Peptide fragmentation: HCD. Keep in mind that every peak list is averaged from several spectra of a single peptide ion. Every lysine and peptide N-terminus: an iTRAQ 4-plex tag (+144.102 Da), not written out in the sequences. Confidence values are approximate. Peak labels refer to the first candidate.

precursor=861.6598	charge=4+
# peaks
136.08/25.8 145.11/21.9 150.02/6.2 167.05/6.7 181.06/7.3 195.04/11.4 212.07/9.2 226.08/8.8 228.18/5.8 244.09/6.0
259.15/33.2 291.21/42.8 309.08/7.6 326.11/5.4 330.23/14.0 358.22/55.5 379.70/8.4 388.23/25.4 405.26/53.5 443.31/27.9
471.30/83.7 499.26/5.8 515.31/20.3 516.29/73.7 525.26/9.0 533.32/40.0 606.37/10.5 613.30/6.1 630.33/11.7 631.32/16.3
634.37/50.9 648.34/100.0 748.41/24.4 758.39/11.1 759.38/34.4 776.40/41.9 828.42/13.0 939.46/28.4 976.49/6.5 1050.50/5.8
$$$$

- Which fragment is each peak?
  - 291.21: y1
- 405.26: y2
- 533.32: y3
- 648.34: y4
- 776.40: y5
- 939.46: y6
- 259.15: b1
- 358.22: b2
- 471.30: b3
- 634.37: b4
- 748.41: b5
- 976.49: b7
- 388.23: y2-NH3
- 515.31: y3-H2O
- 516.29: y3-NH3
- 630.33: y4-H2O
- 631.32: y4-NH3
- 758.39: y5-H2O
- 759.38: y5-NH3
- 379.70: y5-H2O^2
- 1050.50: y7-NH3
- 525.26: y7-H2O^2
- 330.23: a2
- 443.31: a3
- 606.37: a4
- 226.08: internal-NE-H2O
- 244.09: internal-NE
- 136.08: Y immonium
- 145.11: tag ion

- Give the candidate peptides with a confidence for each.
  NVIYNNNNNNNEKDQNADQYQDQNK
Assignment confidence: 0.99

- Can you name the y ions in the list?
  y1, y2, y3, y4, y5 and y6.

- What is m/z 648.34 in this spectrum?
  m/z 648.34: y4, the last 4 residues (DQNK), charge 1+.

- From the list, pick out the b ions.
  b1, b2, b3, b4, b5 and b7.